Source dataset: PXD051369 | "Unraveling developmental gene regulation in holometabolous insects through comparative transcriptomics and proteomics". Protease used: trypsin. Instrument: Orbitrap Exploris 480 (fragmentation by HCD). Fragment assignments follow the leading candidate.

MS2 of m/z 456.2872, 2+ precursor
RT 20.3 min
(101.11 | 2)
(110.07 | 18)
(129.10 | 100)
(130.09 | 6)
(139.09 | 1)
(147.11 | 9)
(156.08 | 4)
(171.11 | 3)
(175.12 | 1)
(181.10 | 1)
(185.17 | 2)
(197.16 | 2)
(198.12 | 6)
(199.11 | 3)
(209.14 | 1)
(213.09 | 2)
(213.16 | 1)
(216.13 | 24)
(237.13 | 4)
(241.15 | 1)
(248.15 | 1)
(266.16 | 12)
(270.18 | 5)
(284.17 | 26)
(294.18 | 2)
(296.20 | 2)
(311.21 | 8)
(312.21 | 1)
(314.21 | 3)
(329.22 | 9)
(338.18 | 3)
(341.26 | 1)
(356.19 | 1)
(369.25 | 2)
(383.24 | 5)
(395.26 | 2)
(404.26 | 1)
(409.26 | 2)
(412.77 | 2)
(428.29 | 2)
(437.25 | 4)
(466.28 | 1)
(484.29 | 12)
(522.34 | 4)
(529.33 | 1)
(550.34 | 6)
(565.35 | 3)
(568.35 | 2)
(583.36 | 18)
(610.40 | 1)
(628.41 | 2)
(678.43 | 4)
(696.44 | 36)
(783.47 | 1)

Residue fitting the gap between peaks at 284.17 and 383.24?
The residue mass of valine (V) is 99.07, which matches the gap of 99.07.

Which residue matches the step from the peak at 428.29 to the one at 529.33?
The gap equals 101.04 and corresponds to threonine (T), which has a residue mass of 101.05.

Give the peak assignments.
147.11 (y1 +K), 284.17 (y2 +H), 383.24 (y3 +V), 484.29 (y4 +T), 583.36 (y5 +V), 696.44 (y6 +L), 412.77 (y7²⁺ +K), 216.13 (b2 +SK), 329.22 (b3 +L), 428.29 (b4 +V), 529.33 (b5 +T), 129.10 (y1-H2O), 130.09 (y1-NH3), 266.16 (y2-H2O), 466.28 (y4-H2O), 565.35 (y5-H2O), 678.43 (y6-H2O), 404.26 (y7-NH3²⁺), 198.12 (b2-H2O), 199.11 (b2-NH3), 311.21 (b3-H2O), 610.40 (b6-H2O), 185.17 (LV-CO internal), 209.14 (VH-CO internal), 213.16 (LV internal), 237.13 (VH internal), 296.20 (LVT-H2O internal), 314.21 (LVT internal), 338.18 (TVH internal), 341.26 (KLV internal), 437.25 (VTVH internal), 101.11 (immonium K), 110.07 (immonium H)

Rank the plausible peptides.
SKLVTVHK (confidence 0.99)